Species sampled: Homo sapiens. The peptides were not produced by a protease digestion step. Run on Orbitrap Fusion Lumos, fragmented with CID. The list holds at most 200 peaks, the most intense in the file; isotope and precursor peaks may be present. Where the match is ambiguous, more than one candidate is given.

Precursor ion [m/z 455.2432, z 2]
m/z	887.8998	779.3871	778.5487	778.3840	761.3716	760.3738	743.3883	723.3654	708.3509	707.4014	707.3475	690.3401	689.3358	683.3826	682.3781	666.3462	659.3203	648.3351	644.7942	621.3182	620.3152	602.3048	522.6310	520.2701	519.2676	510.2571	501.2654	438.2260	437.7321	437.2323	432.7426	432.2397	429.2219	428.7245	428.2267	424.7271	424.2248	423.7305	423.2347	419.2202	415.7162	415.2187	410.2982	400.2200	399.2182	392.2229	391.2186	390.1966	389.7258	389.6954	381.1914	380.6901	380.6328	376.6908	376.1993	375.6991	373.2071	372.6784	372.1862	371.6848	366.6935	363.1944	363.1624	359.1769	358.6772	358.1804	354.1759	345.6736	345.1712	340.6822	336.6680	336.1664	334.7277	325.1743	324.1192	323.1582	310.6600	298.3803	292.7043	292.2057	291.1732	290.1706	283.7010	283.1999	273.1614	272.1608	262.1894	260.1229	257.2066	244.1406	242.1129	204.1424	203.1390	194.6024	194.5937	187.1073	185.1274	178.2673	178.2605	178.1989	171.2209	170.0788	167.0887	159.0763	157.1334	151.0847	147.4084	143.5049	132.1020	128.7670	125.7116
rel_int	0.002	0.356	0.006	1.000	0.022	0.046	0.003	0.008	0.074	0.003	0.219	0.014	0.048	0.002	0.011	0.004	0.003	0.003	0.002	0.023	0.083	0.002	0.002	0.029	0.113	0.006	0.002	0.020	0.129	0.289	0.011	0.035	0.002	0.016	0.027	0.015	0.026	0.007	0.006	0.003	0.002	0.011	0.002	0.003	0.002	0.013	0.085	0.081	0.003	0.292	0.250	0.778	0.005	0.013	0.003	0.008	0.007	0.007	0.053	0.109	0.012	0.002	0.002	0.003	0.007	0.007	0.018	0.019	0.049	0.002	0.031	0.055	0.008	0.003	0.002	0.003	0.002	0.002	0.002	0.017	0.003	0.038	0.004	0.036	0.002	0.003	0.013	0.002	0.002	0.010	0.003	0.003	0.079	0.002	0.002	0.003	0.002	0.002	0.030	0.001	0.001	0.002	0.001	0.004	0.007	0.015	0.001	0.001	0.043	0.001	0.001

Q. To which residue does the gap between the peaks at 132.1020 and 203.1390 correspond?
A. They sit 71.0370 apart, and that matches alanine (A) (residue mass 71.0371).

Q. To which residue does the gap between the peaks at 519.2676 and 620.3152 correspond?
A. That is a gap of 101.0476, so it matches threonine (T) (residue mass 101.0477).

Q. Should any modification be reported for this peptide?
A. No.

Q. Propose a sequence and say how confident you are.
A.
  RSFQTSAI 0.99

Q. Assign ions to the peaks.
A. 132.10 y1, 203.14 y2, 290.17 y3, 391.22 y4, 666.35 y6, 244.14 b2, 519.27 b4, 620.32 b5, 310.66 b5 2+, 707.35 b6, 354.18 b6 2+, 778.38 b7, 389.70 b7 2+, 185.13 y2-H2O, 272.16 y3-H2O, 373.21 y4-H2O, 648.34 y6-H2O, 602.30 b5-H2O, 689.34 b6-H2O, 345.17 b6-H2O 2+, 760.37 b7-H2O, 380.69 b7-H2O 2+, 159.08 internal SA, 242.11 internal TSA-H2O, 260.12 internal TSA, 204.14 y2 13C, 291.17 y3 13C, 345.67 b6-H2O 2+ 13C, 381.19 b7-H2O 2+ 13C, 390.20 b7 2+ 13C, 392.22 y4 13C, 520.27 b4 13C, 621.32 b5 13C, 690.34 b6-H2O 13C, 708.35 b6 13C, 761.37 b7-H2O 13C, 779.39 b7 13C